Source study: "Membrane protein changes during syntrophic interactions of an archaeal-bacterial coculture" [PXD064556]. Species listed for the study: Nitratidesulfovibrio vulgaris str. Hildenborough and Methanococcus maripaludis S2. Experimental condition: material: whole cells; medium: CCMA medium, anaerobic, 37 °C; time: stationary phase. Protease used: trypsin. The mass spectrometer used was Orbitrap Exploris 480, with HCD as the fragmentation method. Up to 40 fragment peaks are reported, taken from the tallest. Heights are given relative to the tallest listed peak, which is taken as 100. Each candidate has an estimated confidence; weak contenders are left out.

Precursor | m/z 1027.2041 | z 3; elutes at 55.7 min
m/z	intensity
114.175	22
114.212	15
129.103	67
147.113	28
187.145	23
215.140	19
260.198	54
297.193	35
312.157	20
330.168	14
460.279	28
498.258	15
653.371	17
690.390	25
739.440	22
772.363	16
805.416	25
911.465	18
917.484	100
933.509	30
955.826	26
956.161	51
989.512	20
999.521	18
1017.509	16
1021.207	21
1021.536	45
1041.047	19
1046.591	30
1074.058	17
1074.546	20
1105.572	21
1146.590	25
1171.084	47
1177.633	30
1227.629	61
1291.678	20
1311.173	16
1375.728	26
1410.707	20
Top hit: ITDPAKLMEFIEQEEKMLKDMVAEIK, 99%
PTMs: none
Chemical formula: C136H227N31O43S3
Calculated mass: 3078.5691 Da
Precursor mass error: +6.9 ppm
Matched intensity: 90%
Backbone bonds with an ion: 18 of 25
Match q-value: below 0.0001
Neutral mass: 3078.590 Da
Stretches of unproven order: P4-A5, I11-E15, M21-V22, A23-E24
Peaks accounted for: 147.113 y_1 +K; 260.198 y_2 +I; 460.279 y_4 +AE; 690.390 y_6 +MV; 805.416 y_7 +D; 933.509 y_8 +K; 1046.591 y_9 +L; 1177.633 y_10 +M; 653.371 y_11^2 +K; 1041.047 y_17^2; 1105.572 y_18^2 +E; 1171.084 y_19^2 +M; 1227.629 y_20^2 +L; 1291.678 y_21^2 +K; 1375.728 y_23^2 +PA; 917.484 y_23^3; 955.826 y_24^3 +D; 989.512 y_25^3 +T; 215.140 b_2 +IT; 330.168 b_3 +D; 498.258 b_5 +PA; 739.440 b_7 +KL; 999.521 b_9 +ME; 1146.590 b_10 +F; 1017.509 b_17^2; 1074.058 b_18^2 +L; 1410.707 b_24^2; 129.103 y_1-H2O; 312.157 b_3-H2O; 187.145 a_2; 1021.207 p-H2O^3; 1021.536 p-NH3^3; 297.193 internal PAK; 956.161 y_24^3 isotope